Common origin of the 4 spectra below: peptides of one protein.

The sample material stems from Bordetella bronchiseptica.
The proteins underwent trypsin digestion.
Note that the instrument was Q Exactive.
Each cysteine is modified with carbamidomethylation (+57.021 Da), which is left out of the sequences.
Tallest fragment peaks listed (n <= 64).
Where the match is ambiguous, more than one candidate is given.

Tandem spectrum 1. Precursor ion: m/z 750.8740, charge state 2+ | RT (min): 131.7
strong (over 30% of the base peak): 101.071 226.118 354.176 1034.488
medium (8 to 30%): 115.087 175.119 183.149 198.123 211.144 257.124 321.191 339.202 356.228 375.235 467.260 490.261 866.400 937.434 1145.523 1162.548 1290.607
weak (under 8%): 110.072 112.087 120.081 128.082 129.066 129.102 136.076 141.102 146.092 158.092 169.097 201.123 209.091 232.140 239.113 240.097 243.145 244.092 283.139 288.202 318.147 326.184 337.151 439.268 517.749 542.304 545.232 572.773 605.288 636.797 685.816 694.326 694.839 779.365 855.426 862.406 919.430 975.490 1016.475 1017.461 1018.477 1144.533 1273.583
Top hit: LPQQPANFDDSLR (99%)
Annotation:
175.119 → y1
288.202 → y2
375.235 → y3
490.261 → y4
605.288 → y5
866.400 → y7
937.434 → y8
1034.488 → y9
517.749 → y9(2+)
1162.548 → y10
1290.607 → y11
694.326 → y12(2+)
211.144 → b2
339.202 → b3
467.260 → b4
158.092 → y1-17
919.430 → y8-18
1016.475 → y9-18
1017.461 → y9-17
1144.533 → y10-18
1145.523 → y10-17
572.773 → y10-18(2+)
1273.583 → y11-17
636.797 → y11-18(2+)
685.816 → y12-17(2+)
321.191 → b3-18
183.149 → a2
439.268 → a4
141.102 → PA-28 internal
169.097 → PA internal
198.123 → PQ-28 internal
201.123 → SL internal
226.118 → PQ internal
257.124 → QQ internal
283.139 → PAN internal
354.176 → PQQ internal
545.232 → PANFD internal
101.071 → imm. Q
112.087 → imm. R-17
120.081 → imm. F

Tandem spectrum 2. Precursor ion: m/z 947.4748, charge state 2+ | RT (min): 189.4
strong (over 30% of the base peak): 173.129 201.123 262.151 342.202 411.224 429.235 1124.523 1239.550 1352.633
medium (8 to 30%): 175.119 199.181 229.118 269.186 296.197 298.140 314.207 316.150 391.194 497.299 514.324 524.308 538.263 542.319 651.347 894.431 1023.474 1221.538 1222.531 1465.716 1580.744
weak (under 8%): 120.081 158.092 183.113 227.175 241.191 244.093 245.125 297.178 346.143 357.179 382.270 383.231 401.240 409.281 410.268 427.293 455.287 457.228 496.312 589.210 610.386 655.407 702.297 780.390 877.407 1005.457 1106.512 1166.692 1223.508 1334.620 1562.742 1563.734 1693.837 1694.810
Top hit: SLLDLLDTENELFESR (99%)
Annotation:
175.119 → y1
262.151 → y2
391.194 → y3
538.263 → y4
651.347 → y5
780.390 → y6
894.431 → y7
1023.474 → y8
1124.523 → y9
1239.550 → y10
1352.633 → y11
1465.716 → y12
1580.744 → y13
1693.837 → y14
201.123 → b2
314.207 → b3
429.235 → b4
542.319 → b5
655.407 → b6
158.092 → y1-17
245.125 → y2-17
877.407 → y7-17
1005.457 → y8-18
1106.512 → y9-18
1221.538 → y10-18
1222.531 → y10-17
1334.620 → y11-18
1562.742 → y13-18
183.113 → b2-18
296.197 → b3-18
411.224 → b4-18
524.308 → b5-18
173.129 → a2
401.240 → a4
514.324 → a5
199.181 → LL-28 internal
227.175 → LL internal
229.118 → LD internal
244.093 → EN internal
342.202 → LLD internal
357.179 → NEL internal
455.287 → LLDL internal
457.228 → DLLD internal
120.081 → imm. F
1563.734 → y13-18 isotope

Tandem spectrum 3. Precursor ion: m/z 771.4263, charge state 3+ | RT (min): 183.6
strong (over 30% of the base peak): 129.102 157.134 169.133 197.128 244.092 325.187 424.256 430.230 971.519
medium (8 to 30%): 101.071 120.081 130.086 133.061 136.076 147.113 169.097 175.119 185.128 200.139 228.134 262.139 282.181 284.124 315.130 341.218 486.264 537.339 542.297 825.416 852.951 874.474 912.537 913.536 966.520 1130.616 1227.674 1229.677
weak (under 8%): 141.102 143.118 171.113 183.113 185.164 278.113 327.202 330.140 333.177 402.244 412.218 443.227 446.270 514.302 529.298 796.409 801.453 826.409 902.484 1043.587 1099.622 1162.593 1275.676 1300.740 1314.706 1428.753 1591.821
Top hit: LAPVQVIYNSGAKPPTFVPADK (99%)
Annotation:
147.113 → y1
262.139 → y2
333.177 → y3
430.230 → y4
529.298 → y5
874.474 → y8
971.519 → y9
486.264 → y9(2+)
1099.622 → y10
1227.674 → y12
1314.706 → y13
1428.753 → y14
1591.821 → y15
796.409 → y15(2+)
852.951 → y16(2+)
902.484 → y17(2+)
966.520 → y18(2+)
185.128 → b2
282.181 → b3
129.102 → y1-18
130.086 → y1-17
412.218 → y4-18
157.134 → a2
284.124 → PAD internal
325.187 → PVQ internal
327.202 → VQV internal
330.140 → NSGA internal
341.218 → QVI internal
424.256 → PVQV internal
443.227 → PPTF internal
537.339 → PVQVI internal
542.297 → PPTFV internal
101.071 → imm. Q
120.081 → imm. F
136.076 → imm. Y
Apparently also in the isolation window: DQAVSELNQLTGIR (2+), giving y1 175.119, b2 244.092, b3 315.130, y4 446.270, y7 801.453, y9 1043.587, y10 1130.616, y11 1229.677

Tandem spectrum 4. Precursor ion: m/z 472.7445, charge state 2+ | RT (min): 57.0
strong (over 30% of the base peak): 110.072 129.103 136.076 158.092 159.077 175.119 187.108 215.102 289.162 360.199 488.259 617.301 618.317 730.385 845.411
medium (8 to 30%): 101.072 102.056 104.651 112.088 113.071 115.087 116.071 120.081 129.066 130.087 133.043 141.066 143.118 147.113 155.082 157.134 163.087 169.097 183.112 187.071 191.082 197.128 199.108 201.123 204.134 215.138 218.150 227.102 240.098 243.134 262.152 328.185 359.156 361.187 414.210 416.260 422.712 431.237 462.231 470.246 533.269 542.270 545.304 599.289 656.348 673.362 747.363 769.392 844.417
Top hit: VDLEQAGGR (99%)
Annotation:
175.119 → y1
289.162 → y3
360.199 → y4
488.259 → y5
617.301 → y6
730.385 → y7
845.411 → y8
215.102 → b2
328.185 → b3
158.092 → y1-17
599.289 → y6-18
187.108 → a2
101.072 → imm. Q
102.056 → imm. E
112.088 → imm. R-17

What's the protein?
Type I secretion outer membrane protein, TolC family (L490_0946, A0ABR4RHT0).

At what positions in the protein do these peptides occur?
VDLEQAGGR (183-191), LPQQPANFDDSLR (235-247), SLLDLLDTENELFESR (386-401), LAPVQVIYNSGAKPPTFVPADK (465-486).

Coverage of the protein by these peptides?
Residue count: 60 covered of 489 total (12%).